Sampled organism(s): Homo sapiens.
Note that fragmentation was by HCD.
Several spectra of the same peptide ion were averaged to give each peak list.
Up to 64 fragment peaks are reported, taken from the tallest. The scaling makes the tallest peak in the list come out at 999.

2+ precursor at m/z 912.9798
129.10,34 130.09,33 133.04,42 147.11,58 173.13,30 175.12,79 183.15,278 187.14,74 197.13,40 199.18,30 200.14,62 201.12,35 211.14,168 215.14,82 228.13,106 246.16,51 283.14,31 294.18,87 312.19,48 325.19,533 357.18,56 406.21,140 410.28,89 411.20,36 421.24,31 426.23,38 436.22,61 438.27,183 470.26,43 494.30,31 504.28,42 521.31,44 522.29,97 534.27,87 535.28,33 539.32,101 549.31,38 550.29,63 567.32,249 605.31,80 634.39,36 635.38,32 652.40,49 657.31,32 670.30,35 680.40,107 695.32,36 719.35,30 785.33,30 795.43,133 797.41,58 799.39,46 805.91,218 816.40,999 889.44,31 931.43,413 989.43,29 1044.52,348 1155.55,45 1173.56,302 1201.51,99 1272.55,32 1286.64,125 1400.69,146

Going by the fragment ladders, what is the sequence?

A neutral mass of 1823.945 Da follows from the precursor at m/z 912.9798 with charge 2+.

y ions read from the C-terminal end; the starting point is water plus a proton (19.018):
y1 147.11: +128.09 = K
y3 406.21: +259.10 = tentatively C + R, or M + Q, order unknown
y4 534.27: +128.06 = Q
y5 605.31: +71.04 = A
y6 719.35: +114.04 = N
y7 816.40: +97.05 = P
y8 931.43: +115.03 = D
y9 1044.52: +113.09 = L/I
y10 1173.56: +129.04 = E
y11 1286.64: +113.08 = L/I
y12 1400.69: +114.05 = N
Taking the last y ion from MH+ leaves 424.26 = an unassigned stretch

The b series goes from the N-terminus, and its starting value is a proton (1.007):
b2 215.14: +214.13 = tentatively L/I + T, order unknown
b3 312.19: +97.05 = P
b5 539.32: +227.13 = tentatively A + R, or L/I + N, or Q + V, order unknown
b6 652.40: +113.08 = L/I

Across the two ladders, b 312.19 to the complement of y 1400.69: 113.08 = L/I

Combined: [gap 214.13]PLNLELDPNAQ[gap 259.10]K. These steps give only the mass of each gap. I and L are not distinguished.

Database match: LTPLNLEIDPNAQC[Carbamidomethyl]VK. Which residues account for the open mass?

214.13 = LT (calculated 214.132)
259.10 = C[Carbamidomethyl]V (calculated 259.099)
Peptide mass: 1823.945 Da (calculated).

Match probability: 99%
Fragment matches: [(816.40, "y7"), (325.19, "internal PLN"), (931.43, "y8"), (1044.52, "y9"), (1173.56, "y10"), (183.15, "internal PL-CO"), (567.32, "internal PLNLE"), (805.91, "y14(2+)"), (438.27, "internal PLNL"), (211.14, "internal PL"), (1400.69, "y12"), (406.21, "y3"), (1286.64, "y11"), (680.40, "internal PLNLEI"), (228.13, "internal LN"), (539.32, "b5"), (522.29, "b5-NH3"), (534.27, "y4"), (294.18, "b3-H2O"), (215.14, "b2"), (605.31, "y5"), (187.14, "a2"), (200.14, "internal LN-CO"), (797.41, "y14-NH3(2+)"), (147.11, "y1"), (357.18, "internal NLE"), (652.40, "b6"), (312.19, "b3"), (1155.55, "y10-H2O"), (521.31, "b5-H2O"), (470.26, "internal LNLE"), (133.04, "imm C(cam)"), (197.13, "b2-H2O"), (426.23, "internal TPLN"), (411.20, "internal PNAQ"), (634.39, "b6-H2O"), (670.30, "internal PNAQC[Carbamidomethyl]V"), (129.10, "y1-H2O"), (130.09, "y1-NH3"), (535.28, "y4 13C"), (635.38, "b6-NH3"), (283.14, "internal PNA"), (719.35, "y6")]